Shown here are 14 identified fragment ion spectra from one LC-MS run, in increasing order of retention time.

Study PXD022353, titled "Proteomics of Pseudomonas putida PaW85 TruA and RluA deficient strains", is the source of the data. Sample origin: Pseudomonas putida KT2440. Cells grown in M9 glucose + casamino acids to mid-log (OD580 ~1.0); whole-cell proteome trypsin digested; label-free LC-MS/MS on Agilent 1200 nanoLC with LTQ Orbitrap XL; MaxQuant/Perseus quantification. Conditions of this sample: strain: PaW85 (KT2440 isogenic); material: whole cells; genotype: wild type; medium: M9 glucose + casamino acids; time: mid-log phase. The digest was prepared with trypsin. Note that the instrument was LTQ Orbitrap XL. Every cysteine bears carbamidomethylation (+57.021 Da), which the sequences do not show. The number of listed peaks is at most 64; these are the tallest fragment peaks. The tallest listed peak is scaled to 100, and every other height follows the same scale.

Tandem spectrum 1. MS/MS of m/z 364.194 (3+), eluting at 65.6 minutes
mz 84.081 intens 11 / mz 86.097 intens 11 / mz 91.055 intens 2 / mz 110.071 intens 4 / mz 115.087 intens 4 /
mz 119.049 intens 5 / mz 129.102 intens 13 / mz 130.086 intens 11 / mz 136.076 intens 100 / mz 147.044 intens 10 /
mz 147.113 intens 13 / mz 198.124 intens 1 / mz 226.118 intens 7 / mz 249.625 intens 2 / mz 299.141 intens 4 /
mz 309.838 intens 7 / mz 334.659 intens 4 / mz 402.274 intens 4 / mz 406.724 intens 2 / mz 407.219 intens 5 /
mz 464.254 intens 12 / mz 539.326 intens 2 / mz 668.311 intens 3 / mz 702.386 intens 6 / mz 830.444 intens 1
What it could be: {"YPQYHAALK": "firm"}
Peak identities:
84.08 → imm(K-NH3)
86.10 → imm(L/I)
110.07 → imm(H)
129.10 → y1-H2O
130.09 → y1-NH3
136.08 → imm(Y)
147.11 → y1
198.12 → internal PQ-CO
226.12 → internal PQ
309.84 → y8+++
402.27 → y4
407.22 → y7-NH3++
464.25 → y8++
539.33 → y5
668.31 → internal PQYHAA
702.39 → y6
830.44 → y7

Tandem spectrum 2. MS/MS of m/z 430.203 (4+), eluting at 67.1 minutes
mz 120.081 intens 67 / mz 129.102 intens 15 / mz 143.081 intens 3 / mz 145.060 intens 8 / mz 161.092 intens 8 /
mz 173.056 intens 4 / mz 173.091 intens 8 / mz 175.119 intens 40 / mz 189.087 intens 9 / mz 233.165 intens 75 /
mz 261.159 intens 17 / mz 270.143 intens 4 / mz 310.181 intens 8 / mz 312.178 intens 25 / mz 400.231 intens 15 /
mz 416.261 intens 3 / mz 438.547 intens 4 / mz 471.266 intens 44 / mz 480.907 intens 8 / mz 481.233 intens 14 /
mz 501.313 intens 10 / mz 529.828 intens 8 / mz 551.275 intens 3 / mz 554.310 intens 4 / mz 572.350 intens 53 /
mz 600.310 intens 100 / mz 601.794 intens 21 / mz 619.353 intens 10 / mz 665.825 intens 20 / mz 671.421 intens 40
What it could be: {"DGSQQTERFDEIHR": "firm"}
Peak identities:
120.08 → imm(F)
145.06 → a2
173.06 → b2
175.12 → y1
312.18 → y2
551.28 → y8++
554.31 → y4
601.79 → y9++
665.83 → y10++

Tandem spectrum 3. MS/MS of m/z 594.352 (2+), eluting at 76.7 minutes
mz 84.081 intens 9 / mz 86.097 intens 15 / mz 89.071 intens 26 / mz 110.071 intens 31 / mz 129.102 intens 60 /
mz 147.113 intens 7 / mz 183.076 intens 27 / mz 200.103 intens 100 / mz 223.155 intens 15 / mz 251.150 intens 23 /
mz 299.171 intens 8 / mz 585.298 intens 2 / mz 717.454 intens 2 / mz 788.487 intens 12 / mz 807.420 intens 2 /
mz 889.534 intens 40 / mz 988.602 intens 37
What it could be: {"AQVTALDTLKK": "firm"}
Peak identities:
84.08 → imm(K-NH3)
86.10 → imm(L/I)
129.10 → y1-H2O
147.11 → y1
183.08 → b2-NH3
200.10 → b2
299.17 → b3
717.45 → y6
788.49 → y7
889.53 → y8
988.60 → y9

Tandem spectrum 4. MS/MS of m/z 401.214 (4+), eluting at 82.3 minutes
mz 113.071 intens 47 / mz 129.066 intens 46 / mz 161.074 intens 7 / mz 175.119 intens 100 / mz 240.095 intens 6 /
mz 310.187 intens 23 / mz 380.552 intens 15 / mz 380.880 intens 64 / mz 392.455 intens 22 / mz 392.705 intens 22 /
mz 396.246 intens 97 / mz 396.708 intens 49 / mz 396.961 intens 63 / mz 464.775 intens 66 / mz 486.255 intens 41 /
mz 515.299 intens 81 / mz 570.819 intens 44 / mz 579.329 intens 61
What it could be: {"QQGMQTHFTVLRR": "good"}
Peak identities:
175.12 → y1
240.10 → b2-NH3
310.19 → y7+++
396.25 → y6++
396.71 → precursor-H2O++++
396.96 → precursor-NH3++++
464.78 → y7++
515.30 → y8++
570.82 → y9-NH3++
579.33 → y9++

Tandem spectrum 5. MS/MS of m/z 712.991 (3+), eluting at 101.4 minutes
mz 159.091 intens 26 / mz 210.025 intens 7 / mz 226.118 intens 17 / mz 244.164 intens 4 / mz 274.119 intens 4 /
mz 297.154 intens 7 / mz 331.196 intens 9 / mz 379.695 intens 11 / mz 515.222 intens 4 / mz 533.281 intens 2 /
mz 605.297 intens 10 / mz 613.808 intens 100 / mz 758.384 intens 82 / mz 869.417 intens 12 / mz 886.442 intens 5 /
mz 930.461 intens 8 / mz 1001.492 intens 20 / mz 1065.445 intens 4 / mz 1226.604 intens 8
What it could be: {"QEKGDYQESWQPQAMSPK": "good"}
Peak identities:
159.09 → imm(W)
226.12 → internal QP
244.16 → y2
274.12 → internal SW
297.15 → internal PQA
331.20 → y3
379.70 → y7++
515.22 → internal PQAMS
758.38 → y7
869.42 → y8-NH3
886.44 → y8
1065.45 → b9

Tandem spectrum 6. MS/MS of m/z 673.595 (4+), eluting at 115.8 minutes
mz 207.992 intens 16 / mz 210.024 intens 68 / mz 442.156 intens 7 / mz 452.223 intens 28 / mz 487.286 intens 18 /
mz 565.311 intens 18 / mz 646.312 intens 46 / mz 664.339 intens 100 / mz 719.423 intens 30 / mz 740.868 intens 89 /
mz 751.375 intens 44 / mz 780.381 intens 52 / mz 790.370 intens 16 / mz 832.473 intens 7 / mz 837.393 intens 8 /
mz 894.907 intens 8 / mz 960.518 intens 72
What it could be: {"LINHIQLADNPGRNEPGTGEINYR": "good"}
Peak identities:
452.22 → y3
565.31 → y4
719.42 → b6
751.38 → y6
780.38 → y14++
837.39 → y15++
894.91 → y16++

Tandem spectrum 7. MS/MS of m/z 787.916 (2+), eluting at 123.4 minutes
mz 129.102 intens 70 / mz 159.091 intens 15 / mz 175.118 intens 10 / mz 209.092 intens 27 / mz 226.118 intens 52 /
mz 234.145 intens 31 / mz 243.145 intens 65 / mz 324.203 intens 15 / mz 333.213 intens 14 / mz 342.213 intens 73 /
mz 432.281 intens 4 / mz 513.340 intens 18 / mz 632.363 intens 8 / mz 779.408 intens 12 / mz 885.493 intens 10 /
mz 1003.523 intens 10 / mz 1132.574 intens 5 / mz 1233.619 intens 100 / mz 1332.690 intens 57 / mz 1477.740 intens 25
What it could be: {"NKVTEEEIAEVVSK": "firm"}
Peak identities:
129.10 → y1-H2O
226.12 → b2-NH3
234.15 → y2
243.15 → b2
324.20 → b3-H2O
333.21 → y3
342.21 → b3
432.28 → y4
632.36 → y6
779.41 → precursor-NH3++
1003.52 → y9
1132.57 → y10
1233.62 → y11
1332.69 → y12

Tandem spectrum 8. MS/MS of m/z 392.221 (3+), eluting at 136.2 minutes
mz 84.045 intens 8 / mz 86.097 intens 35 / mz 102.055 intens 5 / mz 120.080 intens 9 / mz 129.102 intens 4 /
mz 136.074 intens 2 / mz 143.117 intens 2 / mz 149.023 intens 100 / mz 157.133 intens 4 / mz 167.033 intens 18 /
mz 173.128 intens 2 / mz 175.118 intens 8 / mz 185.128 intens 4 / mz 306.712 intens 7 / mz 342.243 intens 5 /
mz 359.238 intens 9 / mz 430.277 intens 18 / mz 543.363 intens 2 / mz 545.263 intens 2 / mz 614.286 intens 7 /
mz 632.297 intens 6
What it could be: {"RMWASLAAIR": "firm"}
Peak identities:
86.10 → imm(L/I)
175.12 → y1
359.24 → y3
430.28 → y4
543.36 → y5
545.26 → b4
614.29 → b5-H2O
632.30 → b5

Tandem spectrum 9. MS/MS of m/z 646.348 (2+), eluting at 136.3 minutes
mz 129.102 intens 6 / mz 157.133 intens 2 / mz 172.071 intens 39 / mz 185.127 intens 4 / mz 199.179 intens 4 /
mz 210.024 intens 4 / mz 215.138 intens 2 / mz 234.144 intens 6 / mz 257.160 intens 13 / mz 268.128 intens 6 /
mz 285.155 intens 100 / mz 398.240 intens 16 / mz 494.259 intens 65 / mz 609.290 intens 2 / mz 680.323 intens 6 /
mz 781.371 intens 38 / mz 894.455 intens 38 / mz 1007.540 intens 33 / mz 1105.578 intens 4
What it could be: {"NGLLITADPYSK": "firm"}
Peak identities:
129.10 → y1-H2O
172.07 → b2
215.14 → internal IT
234.14 → y2
257.16 → a3
268.13 → b3-NH3
285.16 → b3
398.24 → b4
494.26 → y4
609.29 → y5
680.32 → y6
781.37 → y7
894.46 → y8
1007.54 → y9

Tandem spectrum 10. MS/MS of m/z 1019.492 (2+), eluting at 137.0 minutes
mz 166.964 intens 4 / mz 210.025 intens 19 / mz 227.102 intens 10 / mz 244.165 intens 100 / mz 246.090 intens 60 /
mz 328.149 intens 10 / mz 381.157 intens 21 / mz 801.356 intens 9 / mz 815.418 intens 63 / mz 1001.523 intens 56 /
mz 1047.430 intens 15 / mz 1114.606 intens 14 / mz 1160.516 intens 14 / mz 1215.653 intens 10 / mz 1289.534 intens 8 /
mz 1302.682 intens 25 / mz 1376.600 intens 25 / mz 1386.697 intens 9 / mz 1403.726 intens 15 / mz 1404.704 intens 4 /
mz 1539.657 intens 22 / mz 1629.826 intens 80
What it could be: {"GGMYPETSTISVSGNDVVPK": "good"}
Peak identities:
227.10 → internal PE
244.17 → y2
246.09 → b3
328.15 → internal PET
815.42 → y8
1001.52 → y10
1114.61 → y11
1215.65 → y12
1302.68 → y13
1386.70 → y14-NH3
1403.73 → y14
1629.83 → y16

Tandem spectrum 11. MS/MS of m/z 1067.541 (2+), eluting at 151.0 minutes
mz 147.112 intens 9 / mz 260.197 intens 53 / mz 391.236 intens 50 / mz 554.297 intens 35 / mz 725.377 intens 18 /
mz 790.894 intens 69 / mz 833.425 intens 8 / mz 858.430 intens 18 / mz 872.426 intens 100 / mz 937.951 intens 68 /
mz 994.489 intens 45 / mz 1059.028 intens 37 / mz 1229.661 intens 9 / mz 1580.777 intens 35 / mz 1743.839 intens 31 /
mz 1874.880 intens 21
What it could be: {"TGNKFERPVTVGYMYMLK": "good"}
Peak identities:
147.11 → y1
260.20 → y2
391.24 → y3
554.30 → y4
725.38 → b13++
790.89 → b14++
833.43 → b7
858.43 → y14-H2O++
872.43 → b15++
937.95 → b16++
994.49 → b17++
1059.03 → precursor-NH3++
1229.66 → b11
1580.78 → b14
1743.84 → b15
1874.88 → b16

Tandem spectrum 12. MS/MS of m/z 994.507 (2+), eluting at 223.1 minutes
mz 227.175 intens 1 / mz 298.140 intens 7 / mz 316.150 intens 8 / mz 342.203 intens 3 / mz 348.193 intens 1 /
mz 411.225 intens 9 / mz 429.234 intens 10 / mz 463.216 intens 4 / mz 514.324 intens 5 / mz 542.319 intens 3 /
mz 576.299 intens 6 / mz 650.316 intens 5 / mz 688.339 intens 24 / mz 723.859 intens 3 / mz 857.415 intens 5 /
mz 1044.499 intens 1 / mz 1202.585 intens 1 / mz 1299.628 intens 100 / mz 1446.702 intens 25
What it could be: {"LLDSLFPSAENIPETWR": "firm"}
Peak identities:
227.18 → b2
298.14 → internal LDS-H2O
316.15 → internal LDS
342.20 → b3
348.19 → internal SLF
411.23 → b4-H2O
429.23 → b4
463.22 → internal DSLF
514.32 → a5
542.32 → b5
650.32 → y11++
688.34 → y5
723.86 → y12++
1044.50 → y8
1202.59 → y10
1299.63 → y11
1446.70 → y12

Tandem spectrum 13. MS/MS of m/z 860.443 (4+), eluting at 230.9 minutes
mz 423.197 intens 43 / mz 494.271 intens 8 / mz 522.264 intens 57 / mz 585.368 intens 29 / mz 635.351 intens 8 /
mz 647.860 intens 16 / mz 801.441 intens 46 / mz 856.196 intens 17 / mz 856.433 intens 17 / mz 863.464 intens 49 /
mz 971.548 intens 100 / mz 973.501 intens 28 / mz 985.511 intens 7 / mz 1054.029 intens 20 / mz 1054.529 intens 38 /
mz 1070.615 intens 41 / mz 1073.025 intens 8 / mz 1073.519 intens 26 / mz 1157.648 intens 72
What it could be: {"VADHVLLDPAAVMHSSMADLAHSVGISEPTIVR": "good"}
Peak identities:
423.20 → b4
494.27 → a5
522.26 → b5
585.37 → y5
635.35 → b6
647.86 → y12++
801.44 → y7
863.46 → b8
971.55 → y9
985.51 → y19++
1054.03 → y20++
1054.53 → y20++ isotope
1070.62 → y10
1073.03 → b21++
1157.65 → y11

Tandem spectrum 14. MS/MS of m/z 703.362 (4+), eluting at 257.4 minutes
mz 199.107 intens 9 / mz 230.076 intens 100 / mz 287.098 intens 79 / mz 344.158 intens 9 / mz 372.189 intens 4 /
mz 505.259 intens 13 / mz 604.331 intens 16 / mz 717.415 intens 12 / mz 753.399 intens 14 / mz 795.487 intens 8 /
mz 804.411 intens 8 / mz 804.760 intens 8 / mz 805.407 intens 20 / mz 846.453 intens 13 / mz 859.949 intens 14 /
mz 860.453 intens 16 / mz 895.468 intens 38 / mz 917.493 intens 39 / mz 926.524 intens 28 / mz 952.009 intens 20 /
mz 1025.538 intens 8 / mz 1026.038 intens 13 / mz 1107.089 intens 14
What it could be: {"NDGLPTYFLANVVDDHLMGITHVLR": "good"}
Peak identities:
199.11 → internal PT
230.08 → b2
287.10 → b3
753.40 → y13++
795.49 → y7
804.41 → y21+++
859.95 → y15++
860.45 → y15++ isotope
895.47 → y16++
926.52 → y8
952.01 → y17++
1025.54 → y18++
1026.04 → y18++ isotope
1107.09 → y19++